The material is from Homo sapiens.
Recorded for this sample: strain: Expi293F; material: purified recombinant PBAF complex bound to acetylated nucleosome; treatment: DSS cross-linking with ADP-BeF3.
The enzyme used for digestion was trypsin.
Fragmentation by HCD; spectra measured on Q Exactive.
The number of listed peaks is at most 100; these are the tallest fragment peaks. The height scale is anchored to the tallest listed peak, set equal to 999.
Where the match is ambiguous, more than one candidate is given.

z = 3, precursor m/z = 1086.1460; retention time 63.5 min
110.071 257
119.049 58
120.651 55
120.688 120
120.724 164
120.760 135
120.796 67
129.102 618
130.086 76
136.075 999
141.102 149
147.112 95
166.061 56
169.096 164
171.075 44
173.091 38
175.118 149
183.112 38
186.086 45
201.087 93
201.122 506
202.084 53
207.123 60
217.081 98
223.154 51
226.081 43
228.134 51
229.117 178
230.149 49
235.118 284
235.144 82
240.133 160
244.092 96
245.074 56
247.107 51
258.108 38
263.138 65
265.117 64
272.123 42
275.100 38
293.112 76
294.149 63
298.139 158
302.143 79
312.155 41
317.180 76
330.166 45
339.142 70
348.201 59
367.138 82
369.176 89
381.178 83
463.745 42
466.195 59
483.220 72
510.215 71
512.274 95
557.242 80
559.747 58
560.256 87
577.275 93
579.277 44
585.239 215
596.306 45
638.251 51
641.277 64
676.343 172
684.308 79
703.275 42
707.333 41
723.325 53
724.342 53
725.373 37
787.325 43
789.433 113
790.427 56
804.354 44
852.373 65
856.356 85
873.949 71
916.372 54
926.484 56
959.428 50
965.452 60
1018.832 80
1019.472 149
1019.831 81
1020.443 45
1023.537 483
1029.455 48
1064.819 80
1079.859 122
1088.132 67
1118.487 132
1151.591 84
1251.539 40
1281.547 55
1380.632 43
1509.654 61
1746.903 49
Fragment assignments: 147.11: y1, 294.15: y2, 381.18: y3, 510.22: y4, 787.33: y6, 916.37: y7, 1029.46: y8, 579.28: y9^2, 229.12: b2, 330.17: b3, 703.28: b6, 959.43: b8, 1251.54: b10, 804.35: b13^2, 129.10: y1-H2O, 130.09: y1-NH3, 230.15: y2-CH4SO, 317.18: y3-CH4SO, 723.33: y6-CH4SO, 852.37: y7-CH4SO, 965.45: y8-CH4SO, 312.16: b3-H2O, 201.12: a2, 1064.82: prec-CH4SO^3, 136.08: immonium Y
First choice: DLTDEEKQEYLNEYEAEKIEYNESM[Oxidation]K
Confidence in the match: 0.99
Modifications: oxidation on M25
Molecular formula: C139H210N32O56S
Monoisotopic mass: 3255.4289 Da
Mass error: -3.9 ppm
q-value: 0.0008
Species: Homo sapiens
Precursor neutral mass: 3255.416 Da